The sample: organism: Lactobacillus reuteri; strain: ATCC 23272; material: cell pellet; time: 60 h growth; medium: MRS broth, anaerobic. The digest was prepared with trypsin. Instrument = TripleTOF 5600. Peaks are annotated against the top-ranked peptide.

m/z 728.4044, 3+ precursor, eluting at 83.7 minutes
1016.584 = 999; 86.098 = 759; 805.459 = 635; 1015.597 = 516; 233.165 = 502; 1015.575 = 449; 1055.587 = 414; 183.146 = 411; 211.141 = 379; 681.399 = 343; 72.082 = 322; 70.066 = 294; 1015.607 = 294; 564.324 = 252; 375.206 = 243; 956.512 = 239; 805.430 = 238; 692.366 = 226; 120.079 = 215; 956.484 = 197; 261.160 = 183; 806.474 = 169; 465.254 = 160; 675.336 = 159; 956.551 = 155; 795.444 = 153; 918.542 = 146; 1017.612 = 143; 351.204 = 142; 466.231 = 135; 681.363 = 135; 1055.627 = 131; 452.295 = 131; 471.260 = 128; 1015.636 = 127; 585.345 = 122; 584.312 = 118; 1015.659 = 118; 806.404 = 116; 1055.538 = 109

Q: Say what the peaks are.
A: {"351.20": "y3", "465.25": "y4", "564.32": "y5", "692.37": "y6", "805.46": "y7", "918.54": "y8", "1015.60": "y9", "261.16": "b2", "375.21": "b3", "585.35": "b5", "956.51": "b9", "1055.59": "b10", "675.34": "y6-NH3", "681.40": "b13-NH3(2+)", "233.17": "a2", "183.15": "internal PI-CO", "211.14": "internal PI", "452.30": "internal PIIQ", "70.07": "imm(P)", "72.08": "imm(V)", "86.10": "imm(L/I)", "120.08": "imm(F)", "806.47": "y7+i"}

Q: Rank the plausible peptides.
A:
1) FINPIKDGAVLPIIQVNGFK, probability 0.99

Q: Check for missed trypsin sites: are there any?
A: The chain stayed uncut after K6, which makes 1.

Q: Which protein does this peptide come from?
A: Phosphoketolase (Lreu_1686, A5VM51, Limosilactobacillus reuteri), residues 188 to 207.

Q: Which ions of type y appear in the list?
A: y3, y4, y5, y6, y7, y8 and y9.

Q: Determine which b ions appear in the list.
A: b2, b3, b5, b9 and b10.